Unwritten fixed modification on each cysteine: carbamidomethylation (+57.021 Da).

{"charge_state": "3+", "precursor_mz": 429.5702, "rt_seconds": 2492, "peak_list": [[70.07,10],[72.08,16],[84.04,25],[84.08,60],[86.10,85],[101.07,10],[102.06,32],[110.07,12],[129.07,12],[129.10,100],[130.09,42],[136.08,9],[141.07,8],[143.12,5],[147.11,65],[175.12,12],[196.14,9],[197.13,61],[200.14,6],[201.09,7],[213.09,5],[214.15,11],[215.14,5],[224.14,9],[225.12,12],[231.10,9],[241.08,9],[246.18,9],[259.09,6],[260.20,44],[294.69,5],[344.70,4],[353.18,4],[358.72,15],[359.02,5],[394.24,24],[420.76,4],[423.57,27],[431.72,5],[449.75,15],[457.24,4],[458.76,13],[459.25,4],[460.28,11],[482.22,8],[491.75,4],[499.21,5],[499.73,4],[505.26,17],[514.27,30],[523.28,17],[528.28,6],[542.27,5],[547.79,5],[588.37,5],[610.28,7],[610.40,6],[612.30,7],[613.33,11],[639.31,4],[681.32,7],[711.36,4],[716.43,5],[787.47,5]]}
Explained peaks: 129.10 y1-H2O, 86.10 immonium L/I, 147.11 y1, 84.08 immonium K-NH3, 260.20 y2, 130.09 y1-NH3, 102.06 immonium E, 514.27 y10-H2O^2, 423.57 prec-H2O^3, 84.04 immonium E-H2O, 394.24 y8^2, 523.28 y10^2, 358.72 y7^2, 449.75 y9-H2O^2, 458.76 y9^2, 225.12 b2-NH3, 129.07 int. AG, 460.28 y4, 214.15 a2, 101.07 a1, 231.10 int. EE-CO, 241.08 int. EE-H2O, 224.14 b2-H2O, 482.22 b4-H2O, 681.32 b7-H2O, 201.09 int. EA, 610.28 b6-H2O, 259.09 int. EE, 200.14 int. AK, 294.69 y5^2, 588.37 y5, 716.43 y7, 787.47 y8, 353.18 b3-H2O
Assignment: QLEEAGAKAEIK [99%]
PTMs: none
Theoretical neutral mass: 1285.6878 Da
Precursor error: +0.8 ppm
Matched intensity: 74%
Bond coverage: 8 of 11
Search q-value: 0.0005
Residues the ladder does not order: Q1-L2, G6-A7, A9-E10

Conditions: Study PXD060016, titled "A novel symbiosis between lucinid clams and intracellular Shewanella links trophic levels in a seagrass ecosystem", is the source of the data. Conditions of this sample: organism: Loripes orbiculatus with symbionts (Candidatus Thiodiazotropha taylori, Shewanella sp.); material: gill tissue; setting: intertidal seagrass sediment. The protein sample was treated with trypsin for digestion. Fragment spectra were generated by HCD and measured on Q Exactive HF.